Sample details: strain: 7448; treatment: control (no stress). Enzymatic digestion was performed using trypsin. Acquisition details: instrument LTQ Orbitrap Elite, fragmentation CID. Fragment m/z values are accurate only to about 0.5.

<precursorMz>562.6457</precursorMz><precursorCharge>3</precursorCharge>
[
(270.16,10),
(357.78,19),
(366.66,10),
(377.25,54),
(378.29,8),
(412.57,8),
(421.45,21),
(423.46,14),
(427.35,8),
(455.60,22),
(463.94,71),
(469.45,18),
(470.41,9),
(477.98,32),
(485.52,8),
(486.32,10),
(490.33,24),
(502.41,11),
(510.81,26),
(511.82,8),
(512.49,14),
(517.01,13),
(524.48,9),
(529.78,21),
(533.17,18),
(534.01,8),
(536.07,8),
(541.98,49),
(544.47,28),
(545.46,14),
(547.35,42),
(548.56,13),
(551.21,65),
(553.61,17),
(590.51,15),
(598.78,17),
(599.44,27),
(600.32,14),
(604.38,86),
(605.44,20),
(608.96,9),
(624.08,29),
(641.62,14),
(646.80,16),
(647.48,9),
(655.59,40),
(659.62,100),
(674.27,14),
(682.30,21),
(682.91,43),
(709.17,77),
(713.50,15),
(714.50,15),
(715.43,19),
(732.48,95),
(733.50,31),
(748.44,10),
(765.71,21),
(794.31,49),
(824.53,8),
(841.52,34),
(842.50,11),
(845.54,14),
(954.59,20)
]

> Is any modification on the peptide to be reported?
Modifications to report: none.

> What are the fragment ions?
377.25 y3; 490.33 y4; 604.38 y5; 732.48 y6; 845.54 y7; 423.46 y7++; 544.47 y9++; 608.96 y10++; 599.44 b5; 713.50 b6; 841.52 b7; 421.45 b7++; 954.59 b8; 477.98 b8++; 541.98 b9++; 598.78 b10++; 655.59 b11++; 715.43 y6-NH3; 824.53 b7-NH3; 378.29 y3 13C; 600.32 b5 13C; 605.44 y5 13C; 733.50 y6 13C; 842.50 b7 13C

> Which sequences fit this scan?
{"LKDLENQIQNLTTR": "99%"}

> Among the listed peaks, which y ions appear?
y3, y4, y5, y6, y7, y9 and y10.

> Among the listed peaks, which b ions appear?
b5, b6, b7, b8, b9, b10 and b11.